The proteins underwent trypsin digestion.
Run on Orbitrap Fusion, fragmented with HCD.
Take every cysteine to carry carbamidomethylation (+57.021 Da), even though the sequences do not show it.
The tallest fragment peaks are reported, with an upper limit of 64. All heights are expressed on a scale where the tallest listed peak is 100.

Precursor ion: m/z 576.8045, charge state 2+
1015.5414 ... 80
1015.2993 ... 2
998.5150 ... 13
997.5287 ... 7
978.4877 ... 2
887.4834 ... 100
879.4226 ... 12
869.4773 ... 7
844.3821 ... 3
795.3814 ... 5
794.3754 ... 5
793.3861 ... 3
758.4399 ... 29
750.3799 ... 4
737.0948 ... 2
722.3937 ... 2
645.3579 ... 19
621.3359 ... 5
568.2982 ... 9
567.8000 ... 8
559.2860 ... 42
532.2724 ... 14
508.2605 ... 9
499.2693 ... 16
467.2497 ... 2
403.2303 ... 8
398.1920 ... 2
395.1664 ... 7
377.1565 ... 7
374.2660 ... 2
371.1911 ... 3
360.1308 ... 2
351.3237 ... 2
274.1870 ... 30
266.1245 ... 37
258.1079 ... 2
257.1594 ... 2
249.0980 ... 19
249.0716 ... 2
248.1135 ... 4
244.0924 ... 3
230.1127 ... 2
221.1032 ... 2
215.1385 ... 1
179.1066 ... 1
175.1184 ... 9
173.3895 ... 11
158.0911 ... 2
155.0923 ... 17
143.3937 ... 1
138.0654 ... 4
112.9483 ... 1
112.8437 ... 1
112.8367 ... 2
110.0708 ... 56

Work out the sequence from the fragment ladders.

Neutral mass 1151.594 Da (precursor m/z 576.8045, 2+).

From a start of water plus a proton (19.018), the y ions read from the C-terminal end:
y1 175.1184: +156.1006 = R
y2 274.1870: +99.0686 = V
y3 403.2303: +129.0433 = E
y4 532.2724: +129.0421 = E
y5 645.3579: +113.0855 = L/I
y6 758.4399: +113.0820 = L/I
y7 887.4834: +129.0435 = E
y8 1015.5414: +128.0580 = Q
Mass difference, last y ion to MH+: 137.06 = H

b series read N-terminus first; origin at a proton (1.007):
b2 266.1245: +265.1172 = possibly H + Q
b3 395.1664: +129.0419 = E
b5 621.3359: +226.1695 = a mass that would fit L/I + L/I
b6 750.3799: +129.0440 = E
b7 879.4226: +129.0427 = E
b8 978.4877: +99.0651 = V
Delta mass, final b ion to full peptide (MH+ minus water): 156.10 = R

matched_peptide = HQELIEEVR; calculated_mass = 1151.593 Da. Caveat: nothing in these steps tells L from I.

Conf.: 99%
Labelled peaks: {"immonium H": 110.0708, "y1-NH3": 158.0911, "y1": 175.1184, "int. QE-CO": 230.1127, "b2-H2O": 248.1135, "b2-NH3": 249.0980, "y2-NH3": 257.1594, "int. QE": 258.1079, "b2": 266.1245, "y2": 274.1870, "int. QEL": 371.1911, "b3-H2O": 377.1565, "b3": 395.1664, "y3": 403.2303, "y8-H2O++": 499.2693, "y4": 532.2724, "parent-H2O++": 567.8000, "parent-H2O++ M+1": 568.2982, "b5": 621.3359, "y5": 645.3579, "b6": 750.3799, "y6": 758.4399, "y7-H2O": 869.4773, "b7": 879.4226, "y7": 887.4834, "b8": 978.4877, "y8-H2O": 997.5287, "y8-NH3": 998.5150, "y8": 1015.5414}